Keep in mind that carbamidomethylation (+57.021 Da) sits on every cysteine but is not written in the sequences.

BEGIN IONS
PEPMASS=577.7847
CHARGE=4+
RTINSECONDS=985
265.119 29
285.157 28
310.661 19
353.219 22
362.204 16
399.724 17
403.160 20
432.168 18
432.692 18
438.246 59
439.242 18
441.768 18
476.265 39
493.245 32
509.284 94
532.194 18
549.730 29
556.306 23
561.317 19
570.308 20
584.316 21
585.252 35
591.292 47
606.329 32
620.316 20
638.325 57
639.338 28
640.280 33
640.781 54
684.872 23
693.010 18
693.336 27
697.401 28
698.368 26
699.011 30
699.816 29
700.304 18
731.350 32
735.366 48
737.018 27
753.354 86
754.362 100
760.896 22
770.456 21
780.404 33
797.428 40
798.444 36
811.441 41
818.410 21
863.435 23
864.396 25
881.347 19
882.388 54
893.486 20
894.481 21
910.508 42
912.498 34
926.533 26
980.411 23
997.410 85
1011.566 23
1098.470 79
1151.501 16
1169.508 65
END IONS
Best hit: VNAIRDQLTQATDEDEAGHPK, probability 99%
Mods: none
Molecular formula: C95H154N30O37
Share of listed intensity explained: 54%
Bonds covered: 14 of 20
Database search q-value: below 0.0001
Protein match: Uncharacterized protein (MXAN_7134, Q1CWH6)
Protein positions: 192-212
Organism: Myxococcus xanthus
Precursor neutral mass: 2307.110 Da
Stretches of unproven order: I4-Q7, G18-K21
Peak assignments: 285.157 -> b3, 310.661 -> y6-H2O++, 432.692 -> y8-H2O++, 438.246 -> y4, 509.284 -> y5, 549.730 -> y10++, 561.317 -> b10-H2O++, 570.308 -> b10++, 585.252 -> y11++, 620.316 -> y6-H2O, 638.325 -> y6, 640.280 -> y12-H2O++, 640.781 -> y12-NH3++, 699.011 -> y19+++, 699.816 -> y13++, 737.018 -> y20+++, 753.354 -> y7, 780.404 -> b7-NH3, 797.428 -> b7, 864.396 -> y8-H2O, 882.388 -> y8, 893.486 -> b8-NH3, 910.508 -> b8, 980.411 -> y9-NH3, 997.410 -> y9, 1011.566 -> b9, 1098.470 -> y10, 1151.501 -> y11-H2O, 1169.508 -> y11

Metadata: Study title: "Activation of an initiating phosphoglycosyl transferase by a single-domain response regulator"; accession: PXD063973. The sample originates from Myxococcus xanthus DK 1622. The sample: strain: DK1622 background; material: cells. Proteolysis was carried out with trypsin. Tandem mass spectra were obtained on Orbitrap Exploris 480 by means of HCD fragmentation.